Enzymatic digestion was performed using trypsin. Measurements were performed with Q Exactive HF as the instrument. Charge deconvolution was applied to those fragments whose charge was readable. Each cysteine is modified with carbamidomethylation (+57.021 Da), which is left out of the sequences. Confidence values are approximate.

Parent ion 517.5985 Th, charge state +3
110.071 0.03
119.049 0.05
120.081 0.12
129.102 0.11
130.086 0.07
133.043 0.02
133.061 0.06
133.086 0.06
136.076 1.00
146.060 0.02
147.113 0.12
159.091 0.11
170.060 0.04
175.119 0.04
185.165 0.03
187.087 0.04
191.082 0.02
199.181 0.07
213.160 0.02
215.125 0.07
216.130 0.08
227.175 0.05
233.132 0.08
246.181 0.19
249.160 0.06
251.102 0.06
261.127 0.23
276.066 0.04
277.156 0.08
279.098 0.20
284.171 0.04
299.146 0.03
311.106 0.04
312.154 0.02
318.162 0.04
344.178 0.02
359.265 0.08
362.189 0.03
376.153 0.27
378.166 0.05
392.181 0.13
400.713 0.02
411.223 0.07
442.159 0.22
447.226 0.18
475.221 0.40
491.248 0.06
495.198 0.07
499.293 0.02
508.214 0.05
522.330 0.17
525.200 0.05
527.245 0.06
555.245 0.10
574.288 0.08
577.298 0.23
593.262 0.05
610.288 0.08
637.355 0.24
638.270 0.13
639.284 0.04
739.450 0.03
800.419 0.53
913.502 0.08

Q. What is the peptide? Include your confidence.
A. M[Oxidation]LDVYIYDYLVK - confident, 99%

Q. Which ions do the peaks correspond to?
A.
147.113: y1
246.181: y2
359.265: y3
522.330: y4
637.355: y5
800.419: y6
400.713: y6(2+)
913.502: y7
261.127: b2
376.153: b3
475.221: b4
129.102: y1-18
130.086: y1-17
312.154: b3-64
411.223: b4-64
574.288: b5-64
233.132: a2
447.226: a4
185.165: LV-28 internal
213.160: LV internal
249.160: YI-28 internal
251.102: YD-28 internal
277.156: YI internal
279.098: YD internal
378.166: DVY internal
392.181: IYD internal
442.159: YDY internal
491.248: LDVY internal
555.245: YIYD internal
136.076: imm. Y

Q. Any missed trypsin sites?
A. No missed cleavages.